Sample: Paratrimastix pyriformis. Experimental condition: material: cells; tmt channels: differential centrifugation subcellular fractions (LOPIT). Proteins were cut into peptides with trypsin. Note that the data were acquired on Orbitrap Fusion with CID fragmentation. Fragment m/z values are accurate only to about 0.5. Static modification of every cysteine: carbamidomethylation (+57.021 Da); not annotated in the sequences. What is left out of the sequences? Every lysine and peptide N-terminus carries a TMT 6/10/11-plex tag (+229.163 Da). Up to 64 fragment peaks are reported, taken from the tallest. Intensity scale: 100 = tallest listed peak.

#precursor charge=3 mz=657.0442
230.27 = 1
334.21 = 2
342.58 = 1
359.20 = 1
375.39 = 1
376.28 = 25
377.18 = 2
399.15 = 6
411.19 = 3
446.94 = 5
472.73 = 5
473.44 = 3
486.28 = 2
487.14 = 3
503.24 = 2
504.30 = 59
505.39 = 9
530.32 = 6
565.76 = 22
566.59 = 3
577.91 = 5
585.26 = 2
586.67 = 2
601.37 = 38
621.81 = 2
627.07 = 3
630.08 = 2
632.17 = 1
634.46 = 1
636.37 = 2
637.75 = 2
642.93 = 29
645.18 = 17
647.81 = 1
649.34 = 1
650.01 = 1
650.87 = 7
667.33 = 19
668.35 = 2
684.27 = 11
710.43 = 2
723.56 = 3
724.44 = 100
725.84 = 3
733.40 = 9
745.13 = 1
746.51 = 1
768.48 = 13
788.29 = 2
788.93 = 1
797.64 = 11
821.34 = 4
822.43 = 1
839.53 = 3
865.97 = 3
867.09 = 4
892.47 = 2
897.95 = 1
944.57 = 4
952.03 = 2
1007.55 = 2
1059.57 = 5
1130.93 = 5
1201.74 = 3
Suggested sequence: AVNAVLFDAATYQK
ID confidence: 99%
Mods: only the fixed ones
Precursor error: +1.1 ppm
Taxon: Paratrimastix pyriformis
Precursor neutral mass: 1968.111 Da
Order not shown by the fragments: A1-A4, V5-F7
Annotated peaks: 724.44 is b12-H2O++ | 504.30 is y2 | 601.37 is b10++ | 642.93 is b11-H2O++ | 376.28 is y1 | 565.76 is b9++ | 667.33 is y3 | 768.48 is y4 | 797.64 is b13++ or b6 | 733.40 is b12++ | 505.39 is y2 M+1 | 530.32 is b8++ | 577.91 is y8-H2O++ | 472.73 is b7++ | 1059.57 is b8 | 944.57 is b7 | 839.53 is y5 | 1201.74 is b10 | 668.35 is y3 M+1 | 377.18 is y1 M+1 | 334.21 is y3++ | 585.26 is b4 | 892.47 is y6-H2O